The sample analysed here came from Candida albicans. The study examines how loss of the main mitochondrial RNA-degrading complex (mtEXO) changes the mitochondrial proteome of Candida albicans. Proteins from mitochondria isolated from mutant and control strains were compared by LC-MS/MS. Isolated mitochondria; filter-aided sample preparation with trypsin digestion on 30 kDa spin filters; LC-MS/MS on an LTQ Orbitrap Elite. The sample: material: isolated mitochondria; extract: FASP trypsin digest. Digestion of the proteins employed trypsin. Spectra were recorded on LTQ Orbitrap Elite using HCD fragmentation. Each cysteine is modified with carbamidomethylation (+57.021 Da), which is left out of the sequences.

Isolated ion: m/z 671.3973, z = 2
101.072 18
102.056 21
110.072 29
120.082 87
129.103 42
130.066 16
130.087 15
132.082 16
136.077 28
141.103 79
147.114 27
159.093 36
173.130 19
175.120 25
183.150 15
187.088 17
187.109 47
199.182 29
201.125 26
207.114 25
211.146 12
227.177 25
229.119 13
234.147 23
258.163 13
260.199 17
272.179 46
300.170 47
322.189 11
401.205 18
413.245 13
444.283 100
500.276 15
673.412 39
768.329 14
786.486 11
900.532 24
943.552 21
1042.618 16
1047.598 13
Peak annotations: {"129.103": "y1-H2O+", "130.087": "y1-NH3+", "147.114": "y1+", "159.093": "immonium W", "234.147": "y2+", "272.179": "a2+", "300.170": "b2+", "401.205": "TDIA internal", "413.245": "y8-NH3++", "444.283": "y4+", "943.552": "y9+", "1042.618": "y10+"}
Assignment: IWVTDIAVPLSK
Posterior probability: 0.90
Mods: none
Elemental formula: C64H104N14O17
Theoretical neutral mass: 1340.7704 Da
Protein: D-lactate dehydrogenase (cytochrome) (DLD2, Q5ADT6)
Residues: 405-416
Organism: Candida albicans